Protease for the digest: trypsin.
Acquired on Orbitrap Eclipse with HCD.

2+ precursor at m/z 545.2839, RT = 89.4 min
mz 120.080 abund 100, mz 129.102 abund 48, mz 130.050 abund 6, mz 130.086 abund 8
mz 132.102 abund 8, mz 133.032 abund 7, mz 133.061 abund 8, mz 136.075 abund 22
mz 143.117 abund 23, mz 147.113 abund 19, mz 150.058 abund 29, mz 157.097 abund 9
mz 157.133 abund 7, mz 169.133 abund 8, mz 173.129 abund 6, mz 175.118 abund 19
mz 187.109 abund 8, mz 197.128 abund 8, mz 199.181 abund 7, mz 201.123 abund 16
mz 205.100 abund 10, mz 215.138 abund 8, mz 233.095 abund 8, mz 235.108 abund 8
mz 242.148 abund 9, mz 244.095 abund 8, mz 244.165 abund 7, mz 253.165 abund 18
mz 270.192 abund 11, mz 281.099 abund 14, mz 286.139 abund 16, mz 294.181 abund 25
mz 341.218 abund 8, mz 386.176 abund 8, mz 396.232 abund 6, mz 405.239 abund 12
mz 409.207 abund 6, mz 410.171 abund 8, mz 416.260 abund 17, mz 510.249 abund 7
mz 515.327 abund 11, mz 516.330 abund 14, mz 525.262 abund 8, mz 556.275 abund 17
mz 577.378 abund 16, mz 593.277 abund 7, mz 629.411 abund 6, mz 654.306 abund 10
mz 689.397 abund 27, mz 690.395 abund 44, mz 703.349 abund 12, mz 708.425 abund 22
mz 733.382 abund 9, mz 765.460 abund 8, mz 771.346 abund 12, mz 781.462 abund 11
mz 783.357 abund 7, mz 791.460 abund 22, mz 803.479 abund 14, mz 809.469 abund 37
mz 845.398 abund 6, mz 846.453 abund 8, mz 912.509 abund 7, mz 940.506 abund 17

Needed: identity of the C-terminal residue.
M, that is, methionine.

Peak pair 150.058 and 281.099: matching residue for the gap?
That is a gap of 131.041, so it matches methionine (M) (residue mass 131.040).

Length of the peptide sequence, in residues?
Peptide length = 9 residues.

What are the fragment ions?
y1 = 150.06, b2-NH3 = 253.17, b2 = 270.19, y2 = 281.10, b7-H2O 2+ = 396.23, b7 2+ = 405.24, b5 = 577.38, b6 = 708.43, b7-H2O = 791.46, b7 = 809.47, a8 = 912.51, b8 = 940.51

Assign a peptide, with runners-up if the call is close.
LRPPIMTMM
P(correct): 99%

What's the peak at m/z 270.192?
Peak at m/z 270.192, assigned b2: the first 2 residues (LR), charge 1+.

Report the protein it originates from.
Lanosterol 14-alpha demethylase (LOC100762189, G3GXG4), residues 373 to 381; the same sequence is also encoded elsewhere (other genes: 1).

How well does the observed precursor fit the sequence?
The deviation from the calculated m/z of 545.2845 is -1.1 ppm.